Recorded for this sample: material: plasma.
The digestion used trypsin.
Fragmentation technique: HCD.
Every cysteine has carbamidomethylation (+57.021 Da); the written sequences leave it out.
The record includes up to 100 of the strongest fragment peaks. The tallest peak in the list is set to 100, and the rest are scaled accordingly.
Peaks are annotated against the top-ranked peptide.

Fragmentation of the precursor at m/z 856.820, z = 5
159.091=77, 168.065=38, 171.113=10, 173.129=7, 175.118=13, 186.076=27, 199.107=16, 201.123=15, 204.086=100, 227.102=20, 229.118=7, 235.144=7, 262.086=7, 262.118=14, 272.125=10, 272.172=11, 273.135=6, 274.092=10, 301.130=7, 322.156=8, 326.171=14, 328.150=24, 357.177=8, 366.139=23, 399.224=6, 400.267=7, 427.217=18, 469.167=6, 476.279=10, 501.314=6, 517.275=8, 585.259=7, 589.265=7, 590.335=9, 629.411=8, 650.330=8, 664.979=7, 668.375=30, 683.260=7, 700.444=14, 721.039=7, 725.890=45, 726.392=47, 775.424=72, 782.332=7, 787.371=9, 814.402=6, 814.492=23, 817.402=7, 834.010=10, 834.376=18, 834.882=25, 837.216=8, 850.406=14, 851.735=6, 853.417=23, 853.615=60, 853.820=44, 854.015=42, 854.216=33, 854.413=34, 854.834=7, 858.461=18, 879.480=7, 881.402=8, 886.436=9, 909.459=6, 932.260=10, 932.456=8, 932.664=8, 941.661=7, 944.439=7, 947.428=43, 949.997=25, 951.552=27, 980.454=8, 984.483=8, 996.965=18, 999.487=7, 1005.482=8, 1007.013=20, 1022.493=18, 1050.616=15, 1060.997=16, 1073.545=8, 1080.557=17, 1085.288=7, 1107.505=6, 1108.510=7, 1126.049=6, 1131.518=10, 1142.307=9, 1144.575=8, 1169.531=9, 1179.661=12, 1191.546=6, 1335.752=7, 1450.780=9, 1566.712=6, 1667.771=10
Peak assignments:
- 175.12: y1
- 272.17: y2
- 400.27: y3
- 501.31: y4
- 629.41: y5
- 700.44: y6
- 814.49: y7
- 951.55: y8
- 476.28: y8^2+
- 1050.62: y9
- 1179.66: y10
- 590.34: y10^2+
- 1335.75: y12
- 668.38: y12^2+
- 1450.78: y13
- 725.89: y13^2+
- 775.42: y14^2+
- 950.00: y16^2+
- 1007.01: y17^2+
- 1080.56: y18^2+
- 1144.58: y19^2+
- 199.11: b2
- 328.15: b3
- 427.22: b4
- 787.37: b7
- 886.44: b8
- 1667.77: b15
- 834.38: b15^2+
- 947.43: b17^2+
- 996.97: b18^2+
- 1061.00: b19^2+
- 1191.55: b21^2+
- 171.11: a2
- 399.22: a4
- 853.42: prec-17^5+
- 173.13: int VT-28
- 201.12: int VT
- 227.10: int PE
- 229.12: int EV
- 262.09: int TC
- 262.12: int FN
- 272.13: int VDG
- 273.14: int NW-28
- 301.13: int NW
- 326.17: int PEV
- 357.18: int EVQ
- 469.17: int SHED
- 159.09: imm. W
- 726.39: y13^2+ M+1
- 834.88: b15^2+ M+1
- 853.62: prec-17^5+ M+1
- 853.82: prec-17^5+ M+2
- 854.02: prec-17^5+ M+3
Candidate: TPEVTCVVVDVSHEDPEVQFNWYVDGVEVHNAKTKPR, 99%
PTMs: only the fixed ones
Chemical formula: C189H287N51O61S
Monoisotopic mass: 4279.0644 Da
Explained intensity: 64%
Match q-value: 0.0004
Precursor neutral mass: 4279.064 Da